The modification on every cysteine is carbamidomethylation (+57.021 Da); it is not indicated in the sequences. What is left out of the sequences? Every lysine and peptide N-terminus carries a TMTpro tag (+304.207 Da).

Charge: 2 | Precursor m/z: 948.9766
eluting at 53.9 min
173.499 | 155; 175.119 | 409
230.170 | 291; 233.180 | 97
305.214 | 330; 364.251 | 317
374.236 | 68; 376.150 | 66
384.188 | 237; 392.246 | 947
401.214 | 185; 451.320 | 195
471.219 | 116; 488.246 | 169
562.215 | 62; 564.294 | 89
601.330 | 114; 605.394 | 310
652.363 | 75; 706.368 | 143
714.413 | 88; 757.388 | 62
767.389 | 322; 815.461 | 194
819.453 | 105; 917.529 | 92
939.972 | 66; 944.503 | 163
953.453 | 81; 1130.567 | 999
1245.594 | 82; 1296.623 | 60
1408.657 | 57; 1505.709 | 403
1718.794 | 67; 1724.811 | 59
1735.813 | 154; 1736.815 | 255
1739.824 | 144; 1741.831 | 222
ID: SPYDGEETLLSPER, 99%
Calculated mass: 1895.9437 Da
Precursor mass error: -2.7 ppm
Backbone bonds with an ion: 11 of 13
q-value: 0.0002
Protein match: Queuine tRNA-ribosyltransferase catalytic subunit 1 (Qtrt1, Q4QR99)
Taxon: Rattus norvegicus
Order not fixed by the main ion series: G5-E6, P12-E13
Annotated peaks: 175.119 = y(1)+, 401.214 = y(3)+, 488.246 = y(4)+, 601.330 = y(5)+, 714.413 = y(6)+, 815.461 = y(7)+, 944.503 = y(8)+, 1130.567 = y(10)+, 1245.594 = y(11)+, 1408.657 = y(12)+, 1505.709 = y(13)+, 392.246 = b(1)+, 652.363 = b(3)+, 767.389 = b(4)+, 953.453 = b(6)+, 1296.623 = b(9)+, 384.188 = y(3)-NH3+, 471.219 = y(4)-NH3+, 364.251 = a(1)+, 939.972 = prec-H2O++, 376.150 = PYD internal, 562.215 = PYDGE internal, 305.214 = intact tag

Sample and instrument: In terms of species, the sample is from Rattus norvegicus. Conditions of this sample: material: whole brain. Digestion of the proteins employed trypsin. The fragmentation method was HCD, and the measurements were made on Orbitrap Fusion.